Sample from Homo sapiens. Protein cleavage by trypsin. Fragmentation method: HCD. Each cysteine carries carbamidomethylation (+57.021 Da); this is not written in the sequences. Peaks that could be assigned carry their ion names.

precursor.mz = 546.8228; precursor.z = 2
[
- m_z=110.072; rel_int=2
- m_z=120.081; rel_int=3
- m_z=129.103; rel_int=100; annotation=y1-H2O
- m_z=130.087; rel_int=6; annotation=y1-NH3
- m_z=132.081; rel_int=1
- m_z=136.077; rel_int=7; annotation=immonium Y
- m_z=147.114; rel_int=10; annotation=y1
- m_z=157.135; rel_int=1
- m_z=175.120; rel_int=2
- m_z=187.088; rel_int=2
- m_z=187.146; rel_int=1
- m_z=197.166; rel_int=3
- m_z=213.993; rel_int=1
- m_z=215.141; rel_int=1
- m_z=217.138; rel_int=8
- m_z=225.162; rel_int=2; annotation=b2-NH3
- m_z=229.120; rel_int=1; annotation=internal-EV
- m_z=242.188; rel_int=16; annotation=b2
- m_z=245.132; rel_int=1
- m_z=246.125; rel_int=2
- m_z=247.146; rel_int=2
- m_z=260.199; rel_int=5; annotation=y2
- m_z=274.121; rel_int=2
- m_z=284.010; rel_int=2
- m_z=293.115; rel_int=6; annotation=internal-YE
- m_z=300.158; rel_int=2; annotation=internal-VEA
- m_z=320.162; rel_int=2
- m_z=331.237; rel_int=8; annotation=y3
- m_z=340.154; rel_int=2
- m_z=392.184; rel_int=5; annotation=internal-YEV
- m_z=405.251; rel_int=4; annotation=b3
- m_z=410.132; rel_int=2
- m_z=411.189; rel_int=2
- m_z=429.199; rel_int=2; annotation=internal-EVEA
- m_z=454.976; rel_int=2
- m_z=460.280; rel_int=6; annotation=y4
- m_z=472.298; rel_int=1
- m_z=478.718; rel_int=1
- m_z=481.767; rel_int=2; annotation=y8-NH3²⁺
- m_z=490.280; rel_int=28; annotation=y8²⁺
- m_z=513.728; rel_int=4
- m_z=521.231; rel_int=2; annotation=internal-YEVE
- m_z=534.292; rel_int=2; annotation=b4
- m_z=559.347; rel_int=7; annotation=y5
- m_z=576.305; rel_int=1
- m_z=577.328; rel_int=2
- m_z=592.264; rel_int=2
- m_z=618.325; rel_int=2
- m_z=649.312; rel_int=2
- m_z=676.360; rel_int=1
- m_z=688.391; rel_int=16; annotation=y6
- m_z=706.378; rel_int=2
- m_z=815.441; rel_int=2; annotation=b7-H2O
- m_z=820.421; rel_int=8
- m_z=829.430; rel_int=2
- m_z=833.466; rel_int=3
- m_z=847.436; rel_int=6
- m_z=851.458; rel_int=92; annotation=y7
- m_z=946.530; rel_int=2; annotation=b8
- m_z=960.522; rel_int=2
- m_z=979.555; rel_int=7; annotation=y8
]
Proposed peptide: LKYEVEALK [99%]
Formula: C51H85N11O15
Theoretical neutral mass: 1091.6227 Da
Error: +7.7 ppm
Share of listed intensity explained: 81%
From protein: Nuclear distribution protein nudE-like 1 (NDEL1, Q9GZM8)
Precursor neutral mass: 1091.631 Da
Stretches of unproven order: none